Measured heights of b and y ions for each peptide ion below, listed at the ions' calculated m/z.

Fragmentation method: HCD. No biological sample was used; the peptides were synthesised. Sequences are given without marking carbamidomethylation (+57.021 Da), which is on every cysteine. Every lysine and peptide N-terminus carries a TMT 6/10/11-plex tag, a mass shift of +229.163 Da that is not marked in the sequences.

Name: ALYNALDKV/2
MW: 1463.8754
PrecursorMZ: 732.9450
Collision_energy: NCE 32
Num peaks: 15
301.207 43 b1+
414.291 39 b2+
475.344 100 y2+
577.355 20 b3+
590.371 15 y3+
674.405 37 b8++
691.398 22 b4+
703.455 15 y4+
762.435 17 b5+
774.492 15 y5+
875.519 11 b6+
888.535 26 y6+
990.546 63 b7+
1051.599 22 y7+
1164.683 17 y8+

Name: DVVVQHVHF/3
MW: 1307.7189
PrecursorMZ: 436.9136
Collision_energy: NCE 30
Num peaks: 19
166.086 17 y1+
270.140 7 y4++
303.145 38 y2+
334.169 3 y5++
345.197 14 b1+
383.703 8 y6++
402.214 11 y3+
444.266 88 b2+
454.264 28 b6++
503.798 14 b7++
539.273 19 y4+
543.334 100 b3+
572.327 10 b8++
642.402 22 b4+
667.331 10 y5+
766.399 8 y6+
770.461 13 b5+
907.520 2 b6+
1006.588 2 b7+

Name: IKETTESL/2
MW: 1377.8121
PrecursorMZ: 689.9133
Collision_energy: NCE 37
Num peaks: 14
132.102 6 y1+
219.134 14 y2+
343.254 18 b1+
348.177 1 y3+
465.805 34 b4++
516.329 34 b5++
580.850 100 b6++
624.366 49 b7++
700.512 3 b2+
829.555 6 b3+
930.602 4 b4+
1031.650 2 b5+
1036.572 15 y7+
1160.693 4 b6+

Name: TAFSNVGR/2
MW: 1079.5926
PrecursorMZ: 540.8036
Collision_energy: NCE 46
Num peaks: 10
175.119 100 y1+
232.140 14 y2+
331.218 28 b1+
402.255 47 b2+
445.252 5 y4+
532.284 12 y5+
549.323 37 b3+
636.355 38 b4+
750.389 44 y7+
849.467 1 b6+

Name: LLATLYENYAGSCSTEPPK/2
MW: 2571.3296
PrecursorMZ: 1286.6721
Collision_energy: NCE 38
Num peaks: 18
343.254 27 b1+
376.276 52 y1+
456.338 23 b2+
473.328 26 y2+
527.375 26 b3+
570.381 100 y3+
628.423 32 b4+
699.424 4 y4+
741.507 20 b5+
887.504 3 y6+
904.570 13 b6+
1033.613 9 b7+
1047.534 3 y7+
1147.656 10 b8+
1191.588 4 y9+
1262.625 3 y10+
1310.719 5 b9+
1381.756 3 b10+

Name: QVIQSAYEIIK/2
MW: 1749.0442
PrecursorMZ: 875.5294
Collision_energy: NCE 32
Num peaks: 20
358.229 100 b1+
376.276 97 y1+
457.297 94 b2+
489.360 53 y2+
570.381 67 b3+
602.444 39 y3+
698.440 53 b4+
731.486 22 y4+
785.472 31 b5+
856.509 33 b6+
894.550 28 y5+
965.587 22 y6+
1019.572 19 b7+
1052.619 39 y7+
1148.615 47 b8+
1180.677 36 y8+
1261.699 31 b9+
1293.762 33 y9+
1374.783 17 b10+
1392.830 22 y10+

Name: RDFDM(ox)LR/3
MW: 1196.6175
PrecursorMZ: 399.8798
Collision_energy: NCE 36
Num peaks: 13
175.119 40 y1+
193.639 8 b1++
251.153 43 b2++
288.203 19 y2+
324.687 6 b3++
382.200 100 b4++
386.271 2 b1+
435.238 5 y3+
455.718 3 b5++
501.298 1 b2+
550.265 3 y4+
648.367 1 b3+
763.394 3 b4+